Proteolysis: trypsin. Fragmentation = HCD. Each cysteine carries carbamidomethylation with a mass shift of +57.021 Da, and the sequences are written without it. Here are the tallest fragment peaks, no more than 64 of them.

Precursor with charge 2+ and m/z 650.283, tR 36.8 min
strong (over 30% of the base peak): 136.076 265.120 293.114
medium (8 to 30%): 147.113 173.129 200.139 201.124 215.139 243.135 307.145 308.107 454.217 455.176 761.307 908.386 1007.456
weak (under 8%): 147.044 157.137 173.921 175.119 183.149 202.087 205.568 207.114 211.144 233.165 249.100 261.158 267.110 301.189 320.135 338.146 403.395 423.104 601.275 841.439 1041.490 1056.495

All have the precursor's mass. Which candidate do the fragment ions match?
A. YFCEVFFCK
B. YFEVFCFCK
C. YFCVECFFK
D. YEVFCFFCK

Option: D; peptide: YEVFCFFCK.

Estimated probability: 99%
Marked peaks:
m/z 136.076: Y immonium
m/z 265.120: a2
m/z 293.114: b2
m/z 147.113: y1
m/z 908.386: y6
m/z 307.145: y2
m/z 1007.456: y7
m/z 761.307: y5
m/z 455.176: int. FCF
m/z 308.107: int. FC
m/z 454.217: y3
m/z 601.275: y4